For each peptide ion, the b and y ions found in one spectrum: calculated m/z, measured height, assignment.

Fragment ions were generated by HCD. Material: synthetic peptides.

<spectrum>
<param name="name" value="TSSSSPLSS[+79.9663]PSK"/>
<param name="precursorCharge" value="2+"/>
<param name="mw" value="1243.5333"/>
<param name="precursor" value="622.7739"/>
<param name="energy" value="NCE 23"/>
<masses>147.113 189.087 276.119 331.198 363.151 398.186 441.702 450.183 498.196 528.734 572.250 585.228 660.320 698.312 747.352 795.365 882.397 969.429 1056.461 1143.493</masses>
<heights>4.0 54.0 5.0 9.0 7.0 6.0 5.0 16.0 7.0 27.0 15.0 10.0 4.0 6.0 2.0 100.0 37.0 34.0 84.0 5.0</heights>
<ann>"y1" "b2" "b3" "y3" "b4" "y7(2+)" "y8(2+)" "b5" "y4" "y10(2+)" "y11(2+)" "y5" "b7" "y6" "b8" "y7" "y8" "y9" "y10" "y11"</ann>
</spectrum>

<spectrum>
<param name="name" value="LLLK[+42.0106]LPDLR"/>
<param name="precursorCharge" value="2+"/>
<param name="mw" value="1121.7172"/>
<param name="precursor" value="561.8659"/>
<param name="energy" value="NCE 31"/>
<masses>175.119 227.175 288.203 340.259 392.240 403.230 448.782 500.283 505.324 510.365 613.367 623.449 783.472 896.556 1009.640</masses>
<heights>4.0 63.0 34.0 9.0 8.0 3.0 36.0 100.0 8.0 20.0 94.0 4.0 82.0 98.0 6.0</heights>
<ann>"y1" "b2" "y2" "b3" "y6(2+)" "y3" "y7(2+)" "y4" "y8(2+)" "b4" "y5" "b5" "y6" "y7" "y8"</ann>
</spectrum>

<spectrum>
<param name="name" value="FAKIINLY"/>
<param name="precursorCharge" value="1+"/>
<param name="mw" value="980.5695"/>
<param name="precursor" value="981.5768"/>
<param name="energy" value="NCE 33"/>
<masses>219.113 295.165 347.208 409.208 460.292 573.376 687.419 763.471 800.503</masses>
<heights>4.0 2.0 34.0 2.0 100.0 40.0 20.0 5.0 16.0</heights>
<ann>"b2" "y2" "b3" "y3" "b4" "b5" "b6" "y6" "b7"</ann>
</spectrum>

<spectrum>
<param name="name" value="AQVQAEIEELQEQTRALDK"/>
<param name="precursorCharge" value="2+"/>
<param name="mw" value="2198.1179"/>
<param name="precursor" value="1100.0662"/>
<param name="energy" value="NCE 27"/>
<masses>200.103 299.171 498.267 627.310 740.394 831.468 869.436 950.984 960.511 998.479 1000.518 1088.569 1201.654 1330.696 1459.739 1572.823 1701.865 1772.902</masses>
<heights>80.0 40.0 20.0 40.0 20.0 40.0 20.0 40.0 40.0 20.0 100.0 40.0 40.0 40.0 80.0 60.0 40.0 40.0</heights>
<ann>"b2" "b3" "b5" "b6" "b7" "y7" "b8" "y16(2+)" "y8" "b9" "y17(2+)" "y9" "y10" "y11" "y12" "y13" "y14" "y15"</ann>
</spectrum>

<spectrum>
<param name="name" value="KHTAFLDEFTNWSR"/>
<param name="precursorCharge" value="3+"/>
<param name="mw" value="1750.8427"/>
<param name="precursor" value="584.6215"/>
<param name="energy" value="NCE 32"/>
<masses>175.119 262.151 266.161 281.640 293.161 332.164 349.703 367.209 405.698 407.216 438.246 448.230 471.738 562.273 585.314 595.796 663.321 698.398 810.389 812.381 813.425 939.432 942.468 1054.459 1089.536 1167.543</masses>
<heights>11.0 22.0 12.0 2.0 3.0 3.0 4.0 5.0 3.0 18.0 5.0 34.0 8.0 61.0 24.0 2.0 100.0 11.0 45.0 3.0 16.0 16.0 24.0 16.0 5.0 1.0</heights>
<ann>"y1" "y2" "b2" "y4(2+)" "b5(2+)" "y5(2+)" "b6(2+)" "b3" "y6(2+)" "b7(2+)" "b4" "y3" "b8(2+)" "y4" "b5" "b10(2+)" "y5" "b6" "y6" "y13(2+)" "b7" "y7" "b8" "y8" "b9" "y9"</ann>
</spectrum>

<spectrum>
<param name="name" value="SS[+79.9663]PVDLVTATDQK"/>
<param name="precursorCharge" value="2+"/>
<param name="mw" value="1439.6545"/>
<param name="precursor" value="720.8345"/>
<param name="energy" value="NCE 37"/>
<masses>147.113 275.171 390.198 491.246 562.283 593.819 663.331 677.319 762.399 875.483 990.510 1089.579 1186.631</masses>
<heights>47.0 56.0 33.0 48.0 41.0 7.0 100.0 6.0 58.0 29.0 66.0 42.0 6.0</heights>
<ann>"y1" "y2" "y3" "y4" "y5" "y11(2+)" "y6" "y12(2+)" "y7" "y8" "y9" "y10" "y11"</ann>
</spectrum>

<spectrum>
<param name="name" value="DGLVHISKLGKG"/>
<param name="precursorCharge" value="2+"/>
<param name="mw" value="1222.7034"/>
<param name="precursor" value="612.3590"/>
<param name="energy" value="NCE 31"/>
<masses>173.056 204.134 261.156 286.140 374.240 385.208 420.259 469.793 502.335 522.267 526.335 554.846 574.843 589.367 635.351 702.451 722.383 839.510 850.478 938.578 963.562 1020.584</masses>
<heights>10.0 15.0 25.0 81.0 13.0 12.0 100.0 45.0 9.0 44.0 9.0 51.0 71.0 57.0 28.0 53.0 7.0 75.0 12.0 13.0 8.0 9.0</heights>
<ann>"b2" "y2" "y3" "b3" "y4" "b4" "y8(2+)" "y9(2+)" "y5" "b5" "y10(2+)" "y11(2+)" "b11(2+)" "y6" "b6" "y7" "b7" "y8" "b8" "y9" "b9" "b10"</ann>
</spectrum>

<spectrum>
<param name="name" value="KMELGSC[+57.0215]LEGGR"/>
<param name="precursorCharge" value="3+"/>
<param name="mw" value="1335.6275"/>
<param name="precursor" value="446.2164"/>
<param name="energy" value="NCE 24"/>
<masses>175.119 232.140 260.143 266.148 280.149 289.162 323.665 346.163 389.185 389.679 403.680 418.204 474.732 502.269 531.289 559.291 646.323 691.319 778.351 806.354 919.438</masses>
<heights>3.0 3.0 2.0 5.0 2.0 57.0 3.0 8.0 5.0 3.0 2.0 100.0 1.0 7.0 50.0 13.0 16.0 7.0 2.0 41.0 9.0</heights>
<ann>"y1" "y2" "b2" "y5(2+)" "b5(2+)" "y3" "b6(2+)" "y6(2+)" "b3" "y7(2+)" "b7(2+)" "y4" "y9(2+)" "b4" "y5" "b5" "b6" "y6" "y7" "b7" "b8"</ann>
</spectrum>

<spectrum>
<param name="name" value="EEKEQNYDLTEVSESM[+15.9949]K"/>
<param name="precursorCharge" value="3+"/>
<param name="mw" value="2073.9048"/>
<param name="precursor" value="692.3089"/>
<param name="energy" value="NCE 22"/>
<masses>147.113 381.180 463.710 510.223 518.715 520.252 575.257 597.255 625.780 659.298 690.302 696.323 825.366 908.917 926.414 1036.422 1039.498 1149.506 1154.525</masses>
<heights>10.0 16.0 18.0 18.0 11.0 8.0 11.0 100.0 20.0 9.0 19.0 82.0 57.0 18.0 81.0 21.0 18.0 16.0 9.0</heights>
<ann>"y1" "y3" "y8(2+)" "y4" "b8(2+)" "y9(2+)" "b9(2+)" "y5" "b10(2+)" "y11(2+)" "b11(2+)" "y6" "y7" "y15(2+)" "y8" "b8" "y9" "b9" "y10"</ann>
</spectrum>

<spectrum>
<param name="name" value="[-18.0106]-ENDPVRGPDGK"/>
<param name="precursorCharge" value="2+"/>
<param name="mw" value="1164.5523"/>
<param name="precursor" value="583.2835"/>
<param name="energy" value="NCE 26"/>
<masses>147.113 204.134 226.082 341.109 413.233 416.214 438.162 470.746 473.235 537.230 629.337 693.331 750.353 825.458 962.433 1019.454</masses>
<heights>5.0 60.0 2.0 2.0 100.0 2.0 3.0 3.0 7.0 1.0 6.0 6.0 4.0 3.0 49.0 6.0</heights>
<ann>"y1" "y2" "b2" "b3" "y8(2+)" "y4" "b4" "y9(2+)" "y5" "b5" "y6" "b6" "b7" "y8" "b9" "b10"</ann>
</spectrum>

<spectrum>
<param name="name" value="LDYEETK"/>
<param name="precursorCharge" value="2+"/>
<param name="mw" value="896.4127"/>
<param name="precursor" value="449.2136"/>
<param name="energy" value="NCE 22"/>
<masses>147.113 229.118 248.160 335.158 377.203 392.182 506.246 650.267 669.309 784.336</masses>
<heights>3.0 45.0 9.0 6.0 5.0 3.0 11.0 2.0 100.0 82.0</heights>
<ann>"y1" "b2" "y2" "y5(2+)" "y3" "b3" "y4" "b5" "y5" "y6"</ann>
</spectrum>

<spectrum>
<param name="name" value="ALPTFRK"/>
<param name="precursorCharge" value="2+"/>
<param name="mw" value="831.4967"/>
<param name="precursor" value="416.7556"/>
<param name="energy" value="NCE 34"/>
<masses>147.113 185.128 303.214 324.695 381.237 450.282 551.330 648.383</masses>
<heights>14.0 12.0 2.0 79.0 1.0 22.0 69.0 100.0</heights>
<ann>"y1" "b2" "y2" "y5(2+)" "y6(2+)" "y3" "y4" "y5"</ann>
</spectrum>

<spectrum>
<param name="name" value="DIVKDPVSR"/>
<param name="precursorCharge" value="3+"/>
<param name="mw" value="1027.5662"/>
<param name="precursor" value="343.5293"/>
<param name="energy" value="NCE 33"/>
<masses>175.119 229.118 229.640 262.151 351.201 361.219 456.282 458.272 571.309 573.299 668.361 701.394</masses>
<heights>23.0 8.0 4.0 43.0 5.0 11.0 2.0 100.0 8.0 26.0 2.0 4.0</heights>
<ann>"y1" "b2" "y4(2+)" "y2" "y6(2+)" "y3" "b4" "y4" "b5" "y5" "b6" "y6"</ann>
</spectrum>